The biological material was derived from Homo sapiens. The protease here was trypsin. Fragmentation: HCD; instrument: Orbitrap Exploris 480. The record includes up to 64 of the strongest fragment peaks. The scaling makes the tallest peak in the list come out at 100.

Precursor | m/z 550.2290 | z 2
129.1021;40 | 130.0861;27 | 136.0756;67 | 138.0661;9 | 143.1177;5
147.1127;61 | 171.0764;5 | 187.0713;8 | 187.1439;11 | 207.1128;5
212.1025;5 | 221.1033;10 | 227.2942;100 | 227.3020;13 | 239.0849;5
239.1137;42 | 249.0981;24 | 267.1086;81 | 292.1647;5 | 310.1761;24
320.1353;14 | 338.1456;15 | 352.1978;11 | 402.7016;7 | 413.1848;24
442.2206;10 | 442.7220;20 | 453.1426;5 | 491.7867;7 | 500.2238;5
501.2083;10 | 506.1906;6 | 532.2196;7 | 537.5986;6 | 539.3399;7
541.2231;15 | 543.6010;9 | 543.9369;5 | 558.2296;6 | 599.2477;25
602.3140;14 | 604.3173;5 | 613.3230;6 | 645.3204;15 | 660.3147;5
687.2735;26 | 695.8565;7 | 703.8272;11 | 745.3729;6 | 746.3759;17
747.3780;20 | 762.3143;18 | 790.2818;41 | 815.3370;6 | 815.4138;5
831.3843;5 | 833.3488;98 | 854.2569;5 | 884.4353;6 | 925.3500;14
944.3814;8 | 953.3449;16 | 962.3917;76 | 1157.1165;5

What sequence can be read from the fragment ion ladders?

Precursor record: m/z 550.2290 | charge 2+ | neutral mass 1098.443 Da.

From the C-terminus, the y series, with water plus one proton (19.018) as its origin:
y1 147.1127: +128.0949 = K
y2 310.1761: +163.0634 = Y
y3 413.1848: +103.0087 = C
y? 599.2477: +186.0629 = a gap (could be W, or A + D, or E + G, in either order)
y? 762.3143: +163.0666 = Y
y? 833.3488: +71.0345 = A
y? 962.3917: +129.0429 = E
What remains between the final y ion and the whole peptide (MH+)? 137.06 = H

Series: b; read from: N-terminus; start: a proton (1.007):
b2 267.1086: +266.1013 = a gap (could be E + H, in either order)
b3 338.1456: +71.0370 = A
b4 501.2083: +163.0627 = Y
b5 558.2296: +57.0213 = G
b6 687.2735: +129.0439 = E
b7 790.2818: +103.0083 = C
b8 953.3449: +163.0631 = Y
Delta (MH+ - H2O - last b): 128.10 = K

Sequence matched: HEAYGECYK (theoretical mass 1098.444 Da).

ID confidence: very strong, 99%
Peaks accounted for:
- 147.1127: y1+
- 310.1761: y2+
- 413.1848: y3+
- 599.2477: y5+
- 762.3143: y6+
- 833.3488: y7+
- 962.3917: y8+
- 267.1086: b2+
- 338.1456: b3+
- 501.2083: b4+
- 558.2296: b5+
- 687.2735: b6+
- 790.2818: b7+
- 953.3449: b8+
- 129.1021: y1-H2O+
- 130.0861: y1-NH3+
- 292.1647: y2-H2O+
- 815.3370: y7-H2O+
- 944.3814: y8-H2O+
- 249.0981: b2-H2O+
- 320.1353: b3-H2O+
- 239.1137: a2+
- 925.3500: a8+
- 541.2231: prec-H2O++
- 187.0713: internal-GE
- 453.1426: internal-YGEC
- 136.0756: immonium Y